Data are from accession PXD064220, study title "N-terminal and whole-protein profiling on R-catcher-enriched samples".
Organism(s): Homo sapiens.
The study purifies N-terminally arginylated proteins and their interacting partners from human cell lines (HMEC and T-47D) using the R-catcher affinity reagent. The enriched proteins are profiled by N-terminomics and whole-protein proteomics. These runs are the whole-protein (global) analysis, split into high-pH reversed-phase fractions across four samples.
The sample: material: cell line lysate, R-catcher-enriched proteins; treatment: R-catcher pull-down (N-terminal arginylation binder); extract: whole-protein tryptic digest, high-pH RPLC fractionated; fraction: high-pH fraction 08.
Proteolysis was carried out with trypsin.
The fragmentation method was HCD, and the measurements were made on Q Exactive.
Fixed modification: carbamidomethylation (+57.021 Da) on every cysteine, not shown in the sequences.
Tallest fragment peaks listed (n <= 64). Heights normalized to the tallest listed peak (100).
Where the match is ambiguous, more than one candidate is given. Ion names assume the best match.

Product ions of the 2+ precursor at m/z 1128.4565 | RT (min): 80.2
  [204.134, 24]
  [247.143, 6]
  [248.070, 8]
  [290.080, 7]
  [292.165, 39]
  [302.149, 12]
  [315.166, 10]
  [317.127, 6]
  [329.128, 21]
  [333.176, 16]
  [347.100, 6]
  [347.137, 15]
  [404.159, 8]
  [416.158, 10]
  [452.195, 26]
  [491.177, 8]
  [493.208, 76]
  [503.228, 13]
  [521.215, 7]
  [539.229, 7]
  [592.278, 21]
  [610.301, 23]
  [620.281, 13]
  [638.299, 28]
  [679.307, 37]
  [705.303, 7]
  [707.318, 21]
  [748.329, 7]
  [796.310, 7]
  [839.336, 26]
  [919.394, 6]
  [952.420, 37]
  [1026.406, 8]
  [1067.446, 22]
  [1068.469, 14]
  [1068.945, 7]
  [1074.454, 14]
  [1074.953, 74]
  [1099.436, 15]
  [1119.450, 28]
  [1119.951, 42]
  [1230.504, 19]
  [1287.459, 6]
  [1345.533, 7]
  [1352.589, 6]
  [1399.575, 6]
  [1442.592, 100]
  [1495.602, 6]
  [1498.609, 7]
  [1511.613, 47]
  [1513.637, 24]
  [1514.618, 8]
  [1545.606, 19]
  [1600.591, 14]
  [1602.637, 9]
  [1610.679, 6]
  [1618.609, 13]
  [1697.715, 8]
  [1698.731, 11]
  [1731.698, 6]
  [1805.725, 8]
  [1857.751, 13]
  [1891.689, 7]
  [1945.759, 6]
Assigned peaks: 204.134: y2 +GK | 333.176: y3 +E | 493.208: y4 +C | 592.278: y5 +V | 679.307: y6 +S | 839.336: y7 +C | 952.420: y8 +L | 1067.446: y9 +D | 1230.504: y10 +Y | 1345.533: y11 +D | 1618.609: y13 +CP[Oxidation] | 292.165: b2 +YK | 452.195: b3 +C | 539.229: b4 +S | 638.299: b5 +V | 1026.406: b8 +CP[Oxidation]D | 315.166: y3-H2O | 1600.591: y13-H2O | 521.215: b4-H2O | 620.281: b5-H2O | 1287.459: b10-NH3 | 1399.575: b11-H2O | 610.301: a5 | 1119.450: precursor-H2O++ | 1119.951: precursor-NH3++ | 248.070: int(CS) | 290.080: int(CE) | 329.128: int(CSV-H2O) | 347.100: int(CEG) | 347.137: int(CSV)
Top candidate: YKCSVCP[Oxidation]DYDLCSVCEGK, more likely than not, 75%
Observed mass: 2254.898 Da